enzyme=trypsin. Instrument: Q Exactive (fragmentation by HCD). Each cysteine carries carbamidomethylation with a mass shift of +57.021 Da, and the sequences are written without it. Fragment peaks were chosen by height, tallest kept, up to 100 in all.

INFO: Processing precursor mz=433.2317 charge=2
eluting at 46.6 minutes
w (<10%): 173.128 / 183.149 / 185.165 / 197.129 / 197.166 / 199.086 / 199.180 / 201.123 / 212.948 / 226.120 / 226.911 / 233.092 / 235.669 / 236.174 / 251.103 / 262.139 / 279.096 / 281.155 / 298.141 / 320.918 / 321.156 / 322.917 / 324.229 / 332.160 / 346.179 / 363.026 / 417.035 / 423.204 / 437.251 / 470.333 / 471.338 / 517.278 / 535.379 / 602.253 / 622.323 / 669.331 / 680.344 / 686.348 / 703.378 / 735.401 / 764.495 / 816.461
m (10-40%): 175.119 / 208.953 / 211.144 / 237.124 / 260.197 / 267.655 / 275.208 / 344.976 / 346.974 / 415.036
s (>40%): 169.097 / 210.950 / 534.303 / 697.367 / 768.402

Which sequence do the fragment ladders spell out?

A neutral mass of 864.449 Da follows from the precursor at m/z 433.2317 with charge 2+.

The y-ion series, read from the C-terminus, with a start of 19.018 (water plus a proton):
y1 175.119: +156.101 = R
y3 437.251: +262.132 = possibly V + Y
y4 534.303: +97.052 = P
y5 697.367: +163.064 = Y
y6 768.402: +71.035 = A
The whole peptide (MH+) lies 97.05 above the last y ion, matching P

b series, N-terminal residue first, counted from a proton (1.007):
b2 169.097: +168.090 = possibly A + P
b3 332.160: +163.063 = Y

What the steps support is PAYP{262.132}R; they leave the rest open.

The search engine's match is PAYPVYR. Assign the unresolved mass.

Gap 262.132 -> VY (262.132)
Peptide mass: 864.449 Da (calculated).

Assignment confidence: firm
Fragment matches: 175.119 -> y1; 437.251 -> y3; 534.303 -> y4; 267.655 -> y4++; 697.367 -> y5; 768.402 -> y6; 169.097 -> b2; 332.160 -> b3; 321.156 -> y2-NH3; 517.278 -> y4-NH3; 680.344 -> y5-NH3; 197.129 -> int(PV)